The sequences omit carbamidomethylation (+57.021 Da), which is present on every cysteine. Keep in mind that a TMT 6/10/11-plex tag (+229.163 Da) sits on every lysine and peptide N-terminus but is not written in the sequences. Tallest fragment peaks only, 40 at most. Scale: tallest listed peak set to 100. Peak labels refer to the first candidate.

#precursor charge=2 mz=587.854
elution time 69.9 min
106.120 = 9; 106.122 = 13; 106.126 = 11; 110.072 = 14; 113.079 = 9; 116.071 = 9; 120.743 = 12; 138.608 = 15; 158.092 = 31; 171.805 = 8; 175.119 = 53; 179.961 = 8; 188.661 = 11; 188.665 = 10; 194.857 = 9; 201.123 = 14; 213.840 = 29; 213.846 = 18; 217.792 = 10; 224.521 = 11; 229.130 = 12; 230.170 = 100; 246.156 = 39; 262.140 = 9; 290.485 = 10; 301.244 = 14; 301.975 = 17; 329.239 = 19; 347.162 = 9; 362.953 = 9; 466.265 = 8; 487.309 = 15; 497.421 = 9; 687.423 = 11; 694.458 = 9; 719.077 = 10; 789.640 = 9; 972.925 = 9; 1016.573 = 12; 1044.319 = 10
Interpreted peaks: 175.119 (y1 +R) | 246.156 (y2 +A) | 329.239 (b1 +V) | 487.309 (b3 +AS) | 687.423 (b5 +IS) | 158.092 (y1-NH3) | 229.130 (y2-NH3) | 301.244 (a1) | 230.170 (intact tag)
First choice: VASISLEAR (98%)
Formula: C48[13C]4H92N13[15N]O16; Backbone bonds with an ion: 5 of 8

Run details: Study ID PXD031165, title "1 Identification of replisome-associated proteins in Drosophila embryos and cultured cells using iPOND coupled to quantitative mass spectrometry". The sample derives from Drosophila melanogaster. Recorded for this sample: material: whole embryos; time: 3-5 h after egg laying (post-MZT); extract: iPOND streptavidin pull-down of EdU-labelled nascent chromatin; multiplexed conditions: EdU pulse and thymidine chase replicates. Protease for the digest: trypsin. Peptides were fragmented with HCD.